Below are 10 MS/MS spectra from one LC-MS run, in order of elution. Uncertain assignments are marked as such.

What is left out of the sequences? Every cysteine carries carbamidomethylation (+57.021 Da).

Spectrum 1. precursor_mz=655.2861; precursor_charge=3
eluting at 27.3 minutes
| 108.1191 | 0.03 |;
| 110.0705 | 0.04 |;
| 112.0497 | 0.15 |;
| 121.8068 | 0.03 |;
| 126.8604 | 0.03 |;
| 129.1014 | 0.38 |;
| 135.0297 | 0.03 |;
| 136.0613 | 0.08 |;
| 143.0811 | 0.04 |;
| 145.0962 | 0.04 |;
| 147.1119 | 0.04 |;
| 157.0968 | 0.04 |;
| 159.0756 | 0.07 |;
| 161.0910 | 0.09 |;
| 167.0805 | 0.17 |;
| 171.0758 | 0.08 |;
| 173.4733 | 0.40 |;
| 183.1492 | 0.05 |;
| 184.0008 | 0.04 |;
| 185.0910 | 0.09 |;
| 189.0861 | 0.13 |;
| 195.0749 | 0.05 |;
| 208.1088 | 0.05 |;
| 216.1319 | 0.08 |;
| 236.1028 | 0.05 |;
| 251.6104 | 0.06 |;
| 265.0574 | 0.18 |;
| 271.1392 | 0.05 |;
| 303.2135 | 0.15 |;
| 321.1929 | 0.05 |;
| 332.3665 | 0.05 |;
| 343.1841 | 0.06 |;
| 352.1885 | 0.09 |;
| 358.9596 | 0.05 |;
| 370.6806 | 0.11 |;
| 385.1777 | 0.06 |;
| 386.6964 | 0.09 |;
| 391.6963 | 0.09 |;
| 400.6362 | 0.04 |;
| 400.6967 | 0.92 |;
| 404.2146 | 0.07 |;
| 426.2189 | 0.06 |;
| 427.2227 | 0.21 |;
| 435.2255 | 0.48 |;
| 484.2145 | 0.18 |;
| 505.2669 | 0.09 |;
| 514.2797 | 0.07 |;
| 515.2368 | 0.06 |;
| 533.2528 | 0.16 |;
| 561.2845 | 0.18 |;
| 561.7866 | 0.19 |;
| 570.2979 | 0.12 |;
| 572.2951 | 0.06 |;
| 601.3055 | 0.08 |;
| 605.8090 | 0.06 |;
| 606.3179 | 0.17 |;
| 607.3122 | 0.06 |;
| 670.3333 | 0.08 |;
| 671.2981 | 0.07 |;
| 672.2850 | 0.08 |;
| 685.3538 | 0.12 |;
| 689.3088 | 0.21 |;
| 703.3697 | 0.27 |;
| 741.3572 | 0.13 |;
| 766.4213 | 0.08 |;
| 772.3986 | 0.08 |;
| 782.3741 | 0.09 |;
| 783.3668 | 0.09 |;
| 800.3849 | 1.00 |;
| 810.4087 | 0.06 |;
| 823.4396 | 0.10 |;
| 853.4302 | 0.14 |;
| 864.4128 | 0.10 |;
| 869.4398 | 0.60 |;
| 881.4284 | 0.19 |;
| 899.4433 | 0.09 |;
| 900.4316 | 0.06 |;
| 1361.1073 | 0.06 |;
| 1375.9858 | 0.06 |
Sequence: TSSKESS(ph)PIPS(ph)PTSDRK, probability 0.85 or TSSKES(ph)SPIPS(ph)PTSDRK, probability 0.15
The fragments leave the site open.
Precursor mass error: +1.4 ppm; Intensity explained: 35%; Organism: Homo sapiens; Order taken from the database: T1-S2, S3-K4, S6-I9, P10-S11, S14-D15
Explained peaks (top candidate): 869.44 = y8-H3PO4, 435.23 = y8-H3PO4(2+), 129.10 = y1-H2O, 703.37 = y6, 689.31 = b7-H3PO4, 484.21 = y8(2+), 606.32 = y5, 533.25 = b5, 303.21 = y2, 189.09 = b2, 685.35 = y6-H2O, 386.70 = y7-H3PO4(2+), 505.27 = y4, 161.09 = a2, 899.44 = b9-H3PO4, 352.19 = y6(2+), 772.40 = y7-H3PO4, 171.08 = b2-H2O, 404.21 = b4, 515.24 = b5-H2O, 343.18 = y6-H2O(2+), 147.11 = y1

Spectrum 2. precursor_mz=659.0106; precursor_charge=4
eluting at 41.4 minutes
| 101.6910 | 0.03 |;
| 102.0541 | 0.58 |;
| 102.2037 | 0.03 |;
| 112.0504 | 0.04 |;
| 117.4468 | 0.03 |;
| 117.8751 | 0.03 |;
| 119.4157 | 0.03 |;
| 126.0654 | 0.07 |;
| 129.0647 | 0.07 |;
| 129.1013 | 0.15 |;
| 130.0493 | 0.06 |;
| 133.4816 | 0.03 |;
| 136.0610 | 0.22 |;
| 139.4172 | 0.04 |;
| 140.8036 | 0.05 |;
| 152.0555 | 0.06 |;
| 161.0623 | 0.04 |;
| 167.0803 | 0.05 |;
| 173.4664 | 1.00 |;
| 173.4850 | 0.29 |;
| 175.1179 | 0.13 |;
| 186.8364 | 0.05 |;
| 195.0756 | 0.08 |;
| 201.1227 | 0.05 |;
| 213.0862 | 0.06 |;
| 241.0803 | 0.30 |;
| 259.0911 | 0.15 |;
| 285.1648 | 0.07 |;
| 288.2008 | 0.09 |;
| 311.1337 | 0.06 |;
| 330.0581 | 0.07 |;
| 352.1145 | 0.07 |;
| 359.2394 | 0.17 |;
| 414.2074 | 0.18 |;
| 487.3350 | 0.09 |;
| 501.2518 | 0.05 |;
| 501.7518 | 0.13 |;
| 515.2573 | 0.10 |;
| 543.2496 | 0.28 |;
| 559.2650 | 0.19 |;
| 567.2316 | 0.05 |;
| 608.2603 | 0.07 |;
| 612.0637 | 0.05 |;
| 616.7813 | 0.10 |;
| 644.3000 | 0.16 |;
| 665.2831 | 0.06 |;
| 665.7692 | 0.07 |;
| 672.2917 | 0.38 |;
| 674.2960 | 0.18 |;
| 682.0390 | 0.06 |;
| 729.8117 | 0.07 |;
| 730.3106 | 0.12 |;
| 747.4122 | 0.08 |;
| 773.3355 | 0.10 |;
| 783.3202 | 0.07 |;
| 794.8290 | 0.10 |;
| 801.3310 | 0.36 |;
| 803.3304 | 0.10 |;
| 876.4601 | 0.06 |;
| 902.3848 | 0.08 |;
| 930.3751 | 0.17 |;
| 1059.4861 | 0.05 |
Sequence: RGAEEEEEEEDDDS(ph)GEEMKALR, probability 0.99
Precursor mass error: +0.5 ppm; Intensity explained: 51%; Organism: Homo sapiens; Order taken from the database: R1-A3, E9-D11, D13-G15, E17-M18
Explained peaks: 102.05 = immonium E, 672.29 = b6, 801.33 = b7, 543.25 = b5, 559.27 = y10-H3PO4(2+), 674.30 = y12-H3PO4(2+), 414.21 = b4, 359.24 = y3, 930.38 = b8, 644.30 = a6, 175.12 = y1, 501.75 = y9-H3PO4(2+), 515.26 = a5, 803.33 = y14-H3PO4(2+), 773.34 = a7, 616.78 = y11-H3PO4(2+), 288.20 = y2, 487.34 = y4, 747.41 = y6, 902.38 = a8, 665.77 = y11(2+), 783.32 = b7-H2O, 608.26 = y10(2+), 285.16 = b3, 876.46 = y7

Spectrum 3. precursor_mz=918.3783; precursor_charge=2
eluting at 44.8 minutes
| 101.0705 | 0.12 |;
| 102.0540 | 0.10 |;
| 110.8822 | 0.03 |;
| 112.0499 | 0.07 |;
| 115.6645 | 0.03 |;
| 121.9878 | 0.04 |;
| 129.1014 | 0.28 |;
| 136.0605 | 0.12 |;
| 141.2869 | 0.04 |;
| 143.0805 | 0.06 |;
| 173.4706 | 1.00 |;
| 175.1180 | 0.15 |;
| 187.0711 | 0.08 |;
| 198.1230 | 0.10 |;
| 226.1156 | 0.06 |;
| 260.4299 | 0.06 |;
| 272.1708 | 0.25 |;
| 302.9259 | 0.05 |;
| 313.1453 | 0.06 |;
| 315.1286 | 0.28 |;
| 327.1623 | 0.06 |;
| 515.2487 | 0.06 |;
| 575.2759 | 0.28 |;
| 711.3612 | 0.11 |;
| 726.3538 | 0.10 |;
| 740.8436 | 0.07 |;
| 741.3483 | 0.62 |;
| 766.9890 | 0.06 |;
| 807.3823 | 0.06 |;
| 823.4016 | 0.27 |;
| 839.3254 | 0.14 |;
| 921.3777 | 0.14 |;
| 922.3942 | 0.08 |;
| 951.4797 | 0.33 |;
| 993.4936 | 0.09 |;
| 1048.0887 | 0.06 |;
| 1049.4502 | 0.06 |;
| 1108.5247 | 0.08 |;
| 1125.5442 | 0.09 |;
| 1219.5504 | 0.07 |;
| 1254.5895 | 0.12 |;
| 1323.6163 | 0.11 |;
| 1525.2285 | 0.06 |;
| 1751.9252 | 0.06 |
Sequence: TS(ph)SKESSPIPS(ph)PTSDR, probability 0.35 or TSS(ph)KESSPIPS(ph)PTSDR, probability 0.30 or T(ph)SSKESSPIPS(ph)PTSDR, probability 0.20
The fragments leave the site open.
Organism: Homo sapiens
Explained peaks (top candidate): 741.35 = y7-H3PO4, 951.48 = y9-H3PO4, 575.28 = y5, 175.12 = y1, 839.33 = y7, 1254.59 = y12-H3PO4, 102.05 = immonium E, 1125.54 = y11-H3PO4, 515.25 = b5-H3PO4

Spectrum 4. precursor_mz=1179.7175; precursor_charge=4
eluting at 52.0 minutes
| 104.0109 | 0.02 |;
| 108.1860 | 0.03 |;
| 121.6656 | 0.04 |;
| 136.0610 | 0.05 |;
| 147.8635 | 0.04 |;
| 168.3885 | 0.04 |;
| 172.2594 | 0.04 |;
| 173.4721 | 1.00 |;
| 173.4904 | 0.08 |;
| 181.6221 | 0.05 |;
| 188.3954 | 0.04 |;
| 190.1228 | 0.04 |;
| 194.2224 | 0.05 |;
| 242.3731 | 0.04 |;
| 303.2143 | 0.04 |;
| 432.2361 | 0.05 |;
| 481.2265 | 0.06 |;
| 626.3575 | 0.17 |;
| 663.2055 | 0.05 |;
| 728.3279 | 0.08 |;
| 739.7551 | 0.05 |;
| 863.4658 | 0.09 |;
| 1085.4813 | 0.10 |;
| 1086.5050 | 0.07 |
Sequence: RQQDAEIEDNTNGS(ph)PASEDTPEEEEEEEEEEEPAS(ph)PPERK, probability 0.35 or RQQDAEIEDNTNGSPASEDT(ph)PEEEEEEEEEEEPAS(ph)PPERK, probability 0.15 or RQQDAEIEDNTNGSPAS(ph)EDTPEEEEEEEEEEEPAS(ph)PPERK, probability 0.05
The fragments leave the site open.
Explained peaks (top candidate): 626.36 = y5, 1085.48 = b9, 863.47 = y8-H3PO4, 728.33 = b6, 481.23 = y8(2+), 432.24 = y8-H3PO4(2+), 303.21 = y2

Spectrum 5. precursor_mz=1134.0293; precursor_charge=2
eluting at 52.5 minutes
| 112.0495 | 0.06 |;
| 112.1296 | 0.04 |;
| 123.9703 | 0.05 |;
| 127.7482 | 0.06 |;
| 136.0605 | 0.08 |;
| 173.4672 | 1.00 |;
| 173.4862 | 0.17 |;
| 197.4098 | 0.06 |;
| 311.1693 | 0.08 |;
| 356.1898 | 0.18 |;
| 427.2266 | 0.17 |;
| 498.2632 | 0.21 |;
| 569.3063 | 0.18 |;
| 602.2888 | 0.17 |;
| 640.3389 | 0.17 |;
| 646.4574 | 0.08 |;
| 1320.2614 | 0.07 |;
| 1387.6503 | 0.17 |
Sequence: AAAAAAAAAAAPPAPPEGAS(ph)PGDSAR, probability 0.90
Precursor mass error: +2.7 ppm; Intensity explained: 44%; Organism: Homo sapiens; Order taken from the database: A10-S20, P21-R26
Explained peaks: 498.26 = b7, 569.31 = b8, 356.19 = b5, 427.23 = b6, 1387.65 = y15-H3PO4, 602.29 = y6, 640.34 = b9, 311.17 = int(AAAP)

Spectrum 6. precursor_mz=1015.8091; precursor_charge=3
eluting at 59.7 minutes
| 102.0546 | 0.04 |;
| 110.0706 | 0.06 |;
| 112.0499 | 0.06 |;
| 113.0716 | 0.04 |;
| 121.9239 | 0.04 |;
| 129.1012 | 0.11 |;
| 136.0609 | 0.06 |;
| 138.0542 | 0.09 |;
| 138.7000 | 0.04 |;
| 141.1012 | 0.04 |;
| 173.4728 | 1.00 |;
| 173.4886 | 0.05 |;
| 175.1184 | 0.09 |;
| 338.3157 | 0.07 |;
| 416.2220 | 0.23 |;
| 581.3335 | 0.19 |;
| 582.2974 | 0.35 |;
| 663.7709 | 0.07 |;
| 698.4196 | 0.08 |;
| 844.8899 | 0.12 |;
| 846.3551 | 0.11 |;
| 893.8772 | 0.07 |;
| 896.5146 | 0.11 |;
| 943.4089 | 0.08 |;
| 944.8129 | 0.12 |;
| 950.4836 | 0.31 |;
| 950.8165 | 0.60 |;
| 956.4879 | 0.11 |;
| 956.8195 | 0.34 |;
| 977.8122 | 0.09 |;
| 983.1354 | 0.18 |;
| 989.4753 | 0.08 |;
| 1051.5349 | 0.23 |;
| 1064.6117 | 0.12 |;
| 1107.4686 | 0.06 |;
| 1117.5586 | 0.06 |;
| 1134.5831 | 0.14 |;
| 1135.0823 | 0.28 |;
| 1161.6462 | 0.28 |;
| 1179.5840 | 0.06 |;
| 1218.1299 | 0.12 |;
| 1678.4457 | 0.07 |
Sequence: SATRPS(ph)PS(ph)PERSSTGPEPPAPTPLLAER, probability 0.90
Precursor mass error: +1.6 ppm; Intensity explained: 41%; Organism: Homo sapiens; Order taken from the database: S1-R4, P5-S8, P9-R11, S12-E17, P19-A20, P21-T22, P23-E27
Explained peaks: 582.30 = b6-H3PO4, 1161.65 = y11, 1135.08 = y22-H3PO4(2+) isotope, 1051.53 = y20(2+), 416.22 = b4, 581.33 = y11(2+), 983.14 = prec-H3PO4(3+), 1134.58 = y22-H3PO4(2+), 1064.61 = y10, 896.51 = y8, 846.36 = b8-H3PO4, 175.12 = y1, 698.42 = y6, 943.41 = b9-H3PO4, 663.77 = b11(2+), 893.88 = b17-H3PO4(2+), 102.05 = immonium E

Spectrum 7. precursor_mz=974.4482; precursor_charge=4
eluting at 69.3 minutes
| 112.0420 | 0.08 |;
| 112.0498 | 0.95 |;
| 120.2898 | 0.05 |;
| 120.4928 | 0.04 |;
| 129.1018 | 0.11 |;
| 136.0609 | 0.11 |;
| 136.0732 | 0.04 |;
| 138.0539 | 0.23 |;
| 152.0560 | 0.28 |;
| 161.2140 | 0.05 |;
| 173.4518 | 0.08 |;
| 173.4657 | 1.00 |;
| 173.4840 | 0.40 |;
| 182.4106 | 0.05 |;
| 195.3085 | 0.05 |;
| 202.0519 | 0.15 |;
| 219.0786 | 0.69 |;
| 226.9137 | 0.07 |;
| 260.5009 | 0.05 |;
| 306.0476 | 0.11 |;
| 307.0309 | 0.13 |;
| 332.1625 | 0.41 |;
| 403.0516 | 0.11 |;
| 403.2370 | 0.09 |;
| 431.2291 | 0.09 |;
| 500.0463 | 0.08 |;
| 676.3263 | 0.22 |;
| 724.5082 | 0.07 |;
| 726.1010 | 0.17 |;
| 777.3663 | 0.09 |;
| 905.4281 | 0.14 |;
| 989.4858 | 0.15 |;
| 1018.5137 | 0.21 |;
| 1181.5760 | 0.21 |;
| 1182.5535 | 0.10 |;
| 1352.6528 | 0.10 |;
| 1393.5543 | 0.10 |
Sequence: AM(ox)IVPSS(ph)PSKTPEEVST(ph)PAEEEKLYLQTPTSSER, probability 0.15 or AM(ox)IVPSS(ph)PSKT(ph)PEEVSTPAEEEKLYLQTPTSSER, probability 0.15 or AM(ox)IVPSS(ph)PSKTPEEVS(ph)TPAEEEKLYLQTPTSSER, probability 0.10 or AM(ox)IVPS(ph)S(ph)PSKTPEEVSTPAEEEKLYLQTPTSSER, probability 0.05
The fragments leave the site open.
Explained peaks (top candidate): 219.08 = b2, 332.16 = b3, 676.33 = y6, 1181.58 = y10, 1018.51 = y9, 989.49 = y17(2+), 905.43 = y8, 431.23 = b4, 403.24 = a4, 777.37 = y7, 136.07 = immonium Y

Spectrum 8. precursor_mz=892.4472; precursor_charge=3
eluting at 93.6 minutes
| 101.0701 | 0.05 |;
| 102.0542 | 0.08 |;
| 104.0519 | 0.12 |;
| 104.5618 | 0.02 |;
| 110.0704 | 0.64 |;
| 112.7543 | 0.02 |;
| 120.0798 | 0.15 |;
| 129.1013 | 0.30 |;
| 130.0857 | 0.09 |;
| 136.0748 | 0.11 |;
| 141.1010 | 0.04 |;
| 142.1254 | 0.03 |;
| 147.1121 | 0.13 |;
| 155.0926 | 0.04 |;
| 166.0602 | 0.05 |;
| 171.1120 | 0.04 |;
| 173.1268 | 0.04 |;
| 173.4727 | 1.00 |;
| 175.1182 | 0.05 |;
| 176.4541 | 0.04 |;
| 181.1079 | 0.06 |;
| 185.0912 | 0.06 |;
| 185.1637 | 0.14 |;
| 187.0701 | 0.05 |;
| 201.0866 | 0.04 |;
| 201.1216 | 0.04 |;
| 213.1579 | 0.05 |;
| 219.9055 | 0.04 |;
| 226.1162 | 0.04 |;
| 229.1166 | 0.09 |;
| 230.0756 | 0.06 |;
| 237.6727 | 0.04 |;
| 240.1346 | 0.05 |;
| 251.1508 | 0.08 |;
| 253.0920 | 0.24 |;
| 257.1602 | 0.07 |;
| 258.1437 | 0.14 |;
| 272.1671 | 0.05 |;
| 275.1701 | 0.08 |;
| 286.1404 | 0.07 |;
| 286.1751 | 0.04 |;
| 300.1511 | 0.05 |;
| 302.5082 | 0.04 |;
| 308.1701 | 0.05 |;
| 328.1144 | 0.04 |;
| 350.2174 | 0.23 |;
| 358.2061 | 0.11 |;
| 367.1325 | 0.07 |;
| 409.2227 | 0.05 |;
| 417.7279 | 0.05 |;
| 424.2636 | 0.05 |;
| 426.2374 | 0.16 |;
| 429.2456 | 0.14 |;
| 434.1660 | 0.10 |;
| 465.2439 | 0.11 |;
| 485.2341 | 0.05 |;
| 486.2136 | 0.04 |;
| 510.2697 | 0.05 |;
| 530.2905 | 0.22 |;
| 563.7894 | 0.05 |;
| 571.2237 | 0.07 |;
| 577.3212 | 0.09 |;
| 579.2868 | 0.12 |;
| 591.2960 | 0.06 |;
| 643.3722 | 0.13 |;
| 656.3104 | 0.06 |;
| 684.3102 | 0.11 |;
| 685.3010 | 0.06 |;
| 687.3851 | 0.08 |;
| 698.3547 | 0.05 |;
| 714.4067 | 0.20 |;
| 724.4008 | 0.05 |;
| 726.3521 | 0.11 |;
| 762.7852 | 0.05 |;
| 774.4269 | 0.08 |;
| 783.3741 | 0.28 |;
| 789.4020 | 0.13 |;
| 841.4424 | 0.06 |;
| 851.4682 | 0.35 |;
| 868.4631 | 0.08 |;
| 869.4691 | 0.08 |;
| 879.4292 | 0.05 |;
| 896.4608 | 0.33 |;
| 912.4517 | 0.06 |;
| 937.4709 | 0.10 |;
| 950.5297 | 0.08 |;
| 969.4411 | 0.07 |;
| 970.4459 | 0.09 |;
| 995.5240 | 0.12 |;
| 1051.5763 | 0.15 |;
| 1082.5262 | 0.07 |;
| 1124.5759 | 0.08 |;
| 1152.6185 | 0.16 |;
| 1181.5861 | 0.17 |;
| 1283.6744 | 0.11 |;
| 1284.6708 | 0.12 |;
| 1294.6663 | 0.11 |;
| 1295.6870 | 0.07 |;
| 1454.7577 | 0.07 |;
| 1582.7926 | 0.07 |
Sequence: VIHDNFGIVEGLMTTVHAITAT(ph)QK, probability 0.85 or VIHDNFGIVEGLMTTVHAIT(ph)ATQK, probability 0.10
The fragments leave the site open.
Precursor mass error: +0.3 ppm; Intensity explained: 66%; Organism: Homo sapiens; Order taken from the database: V1-I2, M13-T22
Explained peaks (top candidate): 110.07 = immonium H, 851.47 = y8-H3PO4, 896.46 = b8, 129.10 = y1-H2O, 783.37 = b7, 253.09 = int(HD), 350.22 = b3, 530.29 = y5-H3PO4, 714.41 = y7-H3PO4, 1181.59 = b11, 1152.62 = y11-H3PO4, 426.24 = y8-H3PO4(2+), 1051.58 = y10-H3PO4, 120.08 = immonium F, 429.25 = y4-H3PO4, 258.14 = y2-NH3, 185.16 = a2, 147.11 = y1, 643.37 = y6-H3PO4, 104.05 = immonium M, 1284.67 = y12-H3PO4 isotope, 995.52 = b9, 579.29 = b5, 358.21 = y3-H3PO4, 1283.67 = y12-H3PO4, 1294.67 = b12, 726.35 = b6, 465.24 = b4, 434.17 = int(DNFG), 229.12 = int(VE), 130.09 = y1-NH3, 950.53 = y9-H3PO4, 869.47 = a8 isotope, 275.17 = y2, 868.46 = a8, 251.15 = int(IH), 102.05 = immonium E, 1124.58 = b10, 286.14 = int(VEG), 257.16 = y2-H2O, 367.13 = int(HDN), 841.44 = y16-H3PO4(2+), 230.08 = int(DN), 591.30 = b11(2+), 101.07 = immonium Q, 213.16 = b2, 879.43 = b8-NH3, 698.35 = a6, 308.17 = int(VHA), 187.07 = int(EG), 300.15 = int(EGL), 201.12 = int(TV), 173.13 = int(TV-CO), 286.18 = int(AIT), 171.11 = int(GI)

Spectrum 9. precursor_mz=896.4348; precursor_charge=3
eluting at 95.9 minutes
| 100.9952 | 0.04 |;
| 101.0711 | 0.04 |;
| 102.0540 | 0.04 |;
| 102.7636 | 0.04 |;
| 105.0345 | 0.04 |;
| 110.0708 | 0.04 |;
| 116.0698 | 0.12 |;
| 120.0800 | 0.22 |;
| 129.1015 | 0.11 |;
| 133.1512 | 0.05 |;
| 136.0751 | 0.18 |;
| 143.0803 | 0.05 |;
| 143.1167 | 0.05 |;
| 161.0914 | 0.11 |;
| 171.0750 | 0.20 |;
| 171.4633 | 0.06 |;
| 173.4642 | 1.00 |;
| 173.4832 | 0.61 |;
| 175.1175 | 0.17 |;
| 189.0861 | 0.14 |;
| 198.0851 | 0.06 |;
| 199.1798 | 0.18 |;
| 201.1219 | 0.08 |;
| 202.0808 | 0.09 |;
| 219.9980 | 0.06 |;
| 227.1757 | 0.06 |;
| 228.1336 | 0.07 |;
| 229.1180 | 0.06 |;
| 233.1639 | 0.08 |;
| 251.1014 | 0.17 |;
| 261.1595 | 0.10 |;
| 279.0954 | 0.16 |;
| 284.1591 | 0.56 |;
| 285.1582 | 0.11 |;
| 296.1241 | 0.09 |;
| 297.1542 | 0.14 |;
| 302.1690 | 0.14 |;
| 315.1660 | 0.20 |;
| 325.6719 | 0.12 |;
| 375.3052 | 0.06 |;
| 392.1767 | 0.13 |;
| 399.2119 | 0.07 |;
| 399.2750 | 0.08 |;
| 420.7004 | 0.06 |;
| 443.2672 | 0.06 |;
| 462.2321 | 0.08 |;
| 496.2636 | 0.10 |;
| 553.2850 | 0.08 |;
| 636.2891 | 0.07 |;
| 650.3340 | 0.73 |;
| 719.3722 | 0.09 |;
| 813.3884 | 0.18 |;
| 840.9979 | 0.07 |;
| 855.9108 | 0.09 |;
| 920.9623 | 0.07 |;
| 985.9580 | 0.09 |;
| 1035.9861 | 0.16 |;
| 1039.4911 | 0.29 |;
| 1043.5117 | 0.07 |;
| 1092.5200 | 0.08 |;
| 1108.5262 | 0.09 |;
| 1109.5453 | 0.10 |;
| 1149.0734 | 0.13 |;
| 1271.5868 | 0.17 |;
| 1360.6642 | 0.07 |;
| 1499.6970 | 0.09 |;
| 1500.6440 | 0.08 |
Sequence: STLINSLFLTDLYS(ph)PEYPGPSHR, probability 0.99
Precursor mass error: +5.4 ppm; Intensity explained: 55%; Organism: Homo sapiens; Order taken from the database: S1-T2, I4-S14, P15-E16, S21-H22
Explained peaks: 650.33 = y6, 284.16 = b3-H2O, 1039.49 = y9, 120.08 = immonium F, 171.08 = b2-H2O, 315.17 = int(INS), 136.08 = immonium Y, 813.39 = y7, 199.18 = int(LI-CO), 175.12 = y1, 1271.59 = y11-H3PO4, 302.17 = b3, 189.09 = b2, 297.15 = int(INS-H2O), 392.18 = int(DLY), 325.67 = y6(2+), 161.09 = a2, 261.16 = int(LF), 496.26 = y4, 1499.70 = y13-H3PO4, 202.08 = int(NS), 1108.53 = y10-H3PO4, 553.29 = y5, 233.16 = int(LF-CO), 201.12 = int(SL), 462.23 = int(NSLF), 399.21 = y3, 636.29 = y11-H3PO4(2+), 228.13 = int(IN), 227.18 = int(LI), 229.12 = int(DL), 110.07 = immonium H, 102.05 = immonium E

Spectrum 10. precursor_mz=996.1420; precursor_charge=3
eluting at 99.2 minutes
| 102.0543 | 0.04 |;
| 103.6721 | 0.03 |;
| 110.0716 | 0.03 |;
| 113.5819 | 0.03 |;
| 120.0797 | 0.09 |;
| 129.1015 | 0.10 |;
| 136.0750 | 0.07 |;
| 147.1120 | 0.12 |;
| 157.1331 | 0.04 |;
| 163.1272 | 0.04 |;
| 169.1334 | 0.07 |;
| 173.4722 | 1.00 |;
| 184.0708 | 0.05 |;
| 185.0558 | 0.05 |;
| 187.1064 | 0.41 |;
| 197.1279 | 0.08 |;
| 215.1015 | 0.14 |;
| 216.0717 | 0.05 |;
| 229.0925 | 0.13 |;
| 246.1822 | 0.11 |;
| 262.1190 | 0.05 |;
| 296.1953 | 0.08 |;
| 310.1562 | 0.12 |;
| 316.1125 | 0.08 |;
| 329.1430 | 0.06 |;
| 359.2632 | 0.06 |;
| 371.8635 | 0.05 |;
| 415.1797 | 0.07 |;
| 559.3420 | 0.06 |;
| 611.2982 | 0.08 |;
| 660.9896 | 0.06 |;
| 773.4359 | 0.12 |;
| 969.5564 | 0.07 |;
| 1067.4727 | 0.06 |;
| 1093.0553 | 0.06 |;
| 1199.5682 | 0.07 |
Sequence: DVNNFDQDFTREEPVLT(ph)LVDEAIVK, probability 0.85 or DVNNFDQDFT(ph)REEPVLTLVDEAIVK, probability 0.05
The fragments leave the site open.
Precursor mass error: +1.1 ppm; Intensity explained: 40%; Organism: Homo sapiens; Order taken from the database: D1-V2, N4-L18, V19-D20, E21-A22
Explained peaks (top candidate): 187.11 = a2, 215.10 = b2, 773.44 = y7, 147.11 = y1, 246.18 = y2, 129.10 = y1-H2O, 120.08 = immonium F, 316.11 = int(DEA), 415.18 = int(VDEA), 969.56 = y9-H3PO4, 359.26 = y3, 559.34 = y5, 329.14 = b3, 102.05 = immonium E

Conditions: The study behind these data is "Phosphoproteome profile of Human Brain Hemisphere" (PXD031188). Source organism: Homo sapiens. Phosphoproteome map of neuroanatomical regions of the human brain, comparing left and right hemispheres and regions. Tissue from each region and hemisphere was phospho-enriched and analysed by label-free LC-MS/MS. Sample conditions: material: brain, frontal cortex; hemisphere: left; extract: TiO2 phosphopeptide enrichment. For digestion, trypsin was used. MS instrument: Orbitrap Fusion | fragmentation: HCD.